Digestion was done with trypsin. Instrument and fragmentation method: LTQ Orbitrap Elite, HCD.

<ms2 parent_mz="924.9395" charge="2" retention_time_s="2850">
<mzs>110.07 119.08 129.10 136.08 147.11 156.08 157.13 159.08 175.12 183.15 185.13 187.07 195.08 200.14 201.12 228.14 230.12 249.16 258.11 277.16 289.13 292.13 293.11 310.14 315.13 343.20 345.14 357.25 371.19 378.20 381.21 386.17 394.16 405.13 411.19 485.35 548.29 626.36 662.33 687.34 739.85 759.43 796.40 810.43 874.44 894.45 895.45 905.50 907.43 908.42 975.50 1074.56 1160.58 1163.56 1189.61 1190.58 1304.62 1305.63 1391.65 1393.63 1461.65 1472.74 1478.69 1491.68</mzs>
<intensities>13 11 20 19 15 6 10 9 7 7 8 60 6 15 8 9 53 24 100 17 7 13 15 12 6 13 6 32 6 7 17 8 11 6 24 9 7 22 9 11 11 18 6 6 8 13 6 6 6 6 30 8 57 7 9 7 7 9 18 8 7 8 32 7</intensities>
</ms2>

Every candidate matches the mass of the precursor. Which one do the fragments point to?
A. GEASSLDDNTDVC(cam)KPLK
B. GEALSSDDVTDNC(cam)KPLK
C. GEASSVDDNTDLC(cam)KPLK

B

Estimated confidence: 99%
Identified fragments:
m/z 129.10: y1-H2O
m/z 147.11: y1
m/z 157.13: internal AL-CO
m/z 159.08: a2
m/z 185.13: internal AL
m/z 187.07: b2
m/z 201.12: internal LS
m/z 230.12: a3
m/z 258.11: b3
m/z 289.13: internal C(cam)K
m/z 343.20: a4
m/z 357.25: y3
m/z 371.19: b4
m/z 405.13: internal SSDD
m/z 485.35: y4
m/z 739.85: y13++
m/z 759.43: y6
m/z 796.40: y14++
m/z 874.44: y7
m/z 975.50: y8
m/z 1304.62: y11
m/z 1305.63: y11 isotope
m/z 1391.65: y12
m/z 1461.65: y13-NH3
m/z 1478.69: y13